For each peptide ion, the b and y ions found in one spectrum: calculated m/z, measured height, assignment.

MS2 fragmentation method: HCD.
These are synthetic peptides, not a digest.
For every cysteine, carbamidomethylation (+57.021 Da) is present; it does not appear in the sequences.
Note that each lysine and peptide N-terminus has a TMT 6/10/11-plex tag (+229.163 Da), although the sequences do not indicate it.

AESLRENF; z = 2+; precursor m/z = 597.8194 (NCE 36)
517.282 ... 1000 [b3]
630.366 ... 580 [b4]
430.250 ... 430 [b2]
765.389 ... 370 [y6]
393.737 ... 360 [b5(2+)]
515.280 ... 280 [b7(2+)]
894.432 ... 270 [y7]
301.207 ... 200 [b1]
458.258 ... 200 [b6(2+)]
166.086 ... 190 [y1]
678.357 ... 120 [y5]
280.129 ... 50 [y2]
565.273 ... 50 [y4]

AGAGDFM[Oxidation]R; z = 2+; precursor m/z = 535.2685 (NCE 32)
601.314 ... 1000 [b5]
469.223 ... 330 [y3]
748.383 ... 240 [b6]
175.119 ... 200 [y1]
301.207 ... 100 [b1]
895.418 ... 60 [b7]
769.330 ... 50 [y7]
429.266 ... 40 [b3]
358.229 ... 30 [b2]
486.287 ... 30 [b4]
641.271 ... 10 [y5]

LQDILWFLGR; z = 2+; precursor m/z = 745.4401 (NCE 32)
586.340 ... 1000 [b3]
904.540 ... 660 [y7]
812.508 ... 580 [b5]
343.254 ... 430 [b1]
175.119 ... 310 [y1]
1147.626 ... 310 [y9]
998.587 ... 280 [b6]
699.424 ... 260 [b4]
471.313 ... 170 [b2]
1145.656 ... 160 [b7]
1019.567 ... 140 [y8]
678.372 ... 130 [y5]
791.456 ... 130 [y6]
492.293 ... 120 [y4]
232.140 ... 100 [y2]
1315.761 ... 100 [b9]
345.224 ... 70 [y3]
1258.740 ... 60 [b8]

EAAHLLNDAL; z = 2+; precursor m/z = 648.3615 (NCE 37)
638.346 ... 1000 [b4]
376.219 ... 953 [b5(2+)]
501.287 ... 953 [b3]
547.296 ... 768 [b8(2+)]
489.782 ... 233 [b7(2+)]
432.761 ... 209 [b6(2+)]
751.430 ... 209 [b5]
430.250 ... 116 [b2]
582.814 ... 93 [b9(2+)]
203.139 ... 47 [y2]
359.213 ... 47 [b1]
864.514 ... 47 [b6]
132.102 ... 23 [y1]

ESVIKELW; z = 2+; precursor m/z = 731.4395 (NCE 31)
629.395 ... 1000 [b7(2+)]
572.853 ... 810 [b6(2+)]
1103.666 ... 250 [y7]
359.213 ... 170 [b1]
804.482 ... 160 [y4]
508.331 ... 140 [b5(2+)]
545.313 ... 140 [b3]
658.397 ... 140 [b4]
917.566 ... 140 [y5]
446.245 ... 100 [b2]
1016.634 ... 70 [y6]
1144.698 ... 40 [b6]
205.097 ... 20 [y1]
1015.655 ... 20 [b5]
318.181 ... 10 [y2]
1257.782 ... 10 [b7]

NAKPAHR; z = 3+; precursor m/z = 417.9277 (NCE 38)
175.119 ... 1000 [y1]
470.803 ... 650 [b5(2+)]
386.758 ... 510 [b3(2+)]
539.332 ... 310 [b6(2+)]
480.268 ... 230 [y4]
344.213 ... 150 [b1]
415.250 ... 120 [b2]
454.785 ... 110 [y6(2+)]
435.284 ... 70 [b4(2+)]
419.266 ... 60 [y5(2+)]
312.178 ... 50 [y2]
772.508 ... 30 [b3]
383.215 ... 20 [y3]
240.638 ... 10 [y4(2+)]

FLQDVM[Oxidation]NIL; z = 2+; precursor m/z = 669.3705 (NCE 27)
832.477 ... 1000 [b5]
733.408 ... 465 [b4]
1093.555 ... 442 [b7]
979.512 ... 337 [b6]
618.381 ... 198 [b3]
245.186 ... 105 [y2]
490.323 ... 81 [b2]
506.264 ... 58 [y4]
377.239 ... 35 [b1]
359.229 ... 23 [y3]
961.502 ... 12 [y8]

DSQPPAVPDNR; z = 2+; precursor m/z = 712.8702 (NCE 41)
289.162 ... 1000 [y2]
560.288 ... 630 [b3]
865.453 ... 340 [y8]
345.197 ... 260 [b1]
432.229 ... 260 [b2]
825.430 ... 190 [b6]
1080.543 ... 180 [y10]
501.242 ... 170 [y4]
175.119 ... 150 [y1]
768.400 ... 120 [y7]
657.341 ... 90 [b4]
924.499 ... 80 [b7]
600.310 ... 40 [y5]
1136.578 ... 40 [b9]
433.230 ... 30 [y8(2+)]
671.347 ... 30 [y6]
754.393 ... 20 [b5]
993.511 ... 20 [y9]
384.704 ... 10 [y7(2+)]

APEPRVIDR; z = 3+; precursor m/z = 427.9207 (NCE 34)
378.230 ... 1000 [y6(2+)]
527.303 ... 170 [b3]
175.119 ... 140 [y1]
301.207 ... 120 [b1]
554.322 ... 40 [b8(2+)]
390.732 ... 20 [b5(2+)]
403.230 ... 20 [y3]
502.298 ... 20 [y4]
398.260 ... 10 [b2]
491.277 ... 10 [y8(2+)]

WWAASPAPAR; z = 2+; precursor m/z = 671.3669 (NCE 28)
416.250 ... 1000 [b1]
926.484 ... 680 [y9]
175.119 ... 480 [y1]
740.405 ... 450 [y8]
602.329 ... 340 [b2]
673.366 ... 340 [b3]
831.435 ... 330 [b5]
669.368 ... 310 [y7]
999.525 ... 300 [b7]
744.403 ... 270 [b4]
598.331 ... 250 [y6]
511.299 ... 220 [y5]
343.209 ... 150 [y3]
1167.615 ... 90 [b9]
414.246 ... 20 [y4]
928.488 ... 20 [b6]
246.156 ... 10 [y2]

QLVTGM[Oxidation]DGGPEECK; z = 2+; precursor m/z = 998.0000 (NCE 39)
358.229 ... 1000 [b1]
471.313 ... 800 [b2]
570.381 ... 530 [b3]
1005.487 ... 420 [y7]
536.306 ... 330 [y2]
376.276 ... 250 [y1]
891.444 ... 190 [y5]
671.429 ... 180 [b4]
665.349 ... 160 [y3]
728.450 ... 130 [b5]
948.466 ... 90 [y6]
1120.514 ... 90 [y8]
990.513 ... 50 [b7]

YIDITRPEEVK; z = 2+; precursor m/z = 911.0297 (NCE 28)
600.861 ... 1000 [y8(2+)]
621.345 ... 630 [b3]
830.482 ... 470 [y5]
1200.715 ... 440 [y8]
376.276 ... 390 [y1]
475.344 ... 310 [y2]
991.577 ... 310 [b6]
604.387 ... 300 [y3]
393.234 ... 240 [b1]
506.318 ... 170 [b2]
1217.673 ... 150 [b8]
1315.742 ... 150 [y9]
1346.715 ... 150 [b9]
734.429 ... 110 [b4]
1428.826 ... 110 [y10]
673.861 ... 90 [b9(2+)]
1087.631 ... 90 [y7]
1445.784 ... 90 [b10]
658.375 ... 80 [y9(2+)]
723.396 ... 80 [b10(2+)]
714.917 ... 60 [y10(2+)]
1088.630 ... 60 [b7]
493.795 ... 50 [y6(2+)]

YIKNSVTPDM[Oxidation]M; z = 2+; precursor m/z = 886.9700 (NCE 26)
738.927 ... 1000 [b9(2+)]
632.887 ... 740 [b7(2+)]
509.173 ... 620 [y4]
812.444 ... 310 [b10(2+)]
1264.767 ... 310 [b7]
610.221 ... 230 [y5]
582.363 ... 200 [b6(2+)]
1163.719 ... 170 [b6]
297.094 ... 70 [y2]
506.318 ... 50 [b2]
863.576 ... 50 [b3]
393.234 ... 40 [b1]
412.121 ... 40 [y3]
532.829 ... 40 [b5(2+)]
977.618 ... 30 [b4]
1064.651 ... 30 [b5]
1267.622 ... 20 [y9]
1380.706 ... 20 [y10]

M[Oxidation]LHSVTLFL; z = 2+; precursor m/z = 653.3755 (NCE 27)
457.752 ... 1000 [b6(2+)]
514.294 ... 945 [b7(2+)]
587.828 ... 615 [b8(2+)]
279.170 ... 264 [y2]
407.228 ... 209 [b5(2+)]
813.449 ... 132 [b5]
357.694 ... 110 [b4(2+)]
627.349 ... 77 [b3]
914.497 ... 77 [b6]
1027.581 ... 77 [b7]
714.381 ... 44 [b4]
493.302 ... 33 [y4]
392.254 ... 22 [y3]
490.290 ... 22 [b2]